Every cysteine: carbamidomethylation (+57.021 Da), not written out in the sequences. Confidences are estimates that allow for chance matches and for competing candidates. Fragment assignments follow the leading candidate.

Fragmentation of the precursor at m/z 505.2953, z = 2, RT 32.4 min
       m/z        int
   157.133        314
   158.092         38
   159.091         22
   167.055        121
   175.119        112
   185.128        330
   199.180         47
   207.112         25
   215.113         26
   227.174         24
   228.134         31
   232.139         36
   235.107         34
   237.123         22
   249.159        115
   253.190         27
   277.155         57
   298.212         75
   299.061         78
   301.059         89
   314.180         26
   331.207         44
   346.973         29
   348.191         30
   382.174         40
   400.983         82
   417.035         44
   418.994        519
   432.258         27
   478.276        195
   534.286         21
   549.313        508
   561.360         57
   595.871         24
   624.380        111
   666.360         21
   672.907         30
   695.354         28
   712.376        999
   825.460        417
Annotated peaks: y1 = 175.12; y2 = 232.14; y3 = 331.21; y4 = 478.28; y5 = 549.31; y6 = 712.38; y7 = 825.46; b2 = 185.13; b3 = 298.21; y1-NH3 = 158.09; y2-NH3 = 215.11; y3-NH3 = 314.18; y6-NH3 = 695.35; a2 = 157.13; internal-LI-CO = 199.18; internal-YA-CO = 207.11; internal-LI = 227.17; internal-YA = 235.11; internal-IY-CO = 249.16; internal-IY = 277.16; internal-IYA = 348.19; internal-YAF = 382.17
Top candidate: ALIYAFVGR (confidence 0.99)
Molecular formula: C49H76N12O11
Share of listed intensity explained: 72%
Bonds covered: 7 of 8
Observed mass: 1008.576 Da
Stretches of unproven order: A1-L2

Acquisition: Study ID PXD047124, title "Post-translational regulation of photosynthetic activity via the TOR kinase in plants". Origin (species): Nicotiana benthamiana. Agroinfiltrated leaves; biotin-labelled proteins enriched on streptavidin beads, or GFP-fusions immunoprecipitated with anti-GFP nanobody beads; on-bead or S-trap trypsin digestion; C18 nanoLC, Q Exactive Plus positive mode, top-10 DDA. Sample conditions: material: leaf; treatment: biotin labelling; extract: streptavidin enrichment of biotinylated proteins. The protease here was trypsin. These are HCD spectra.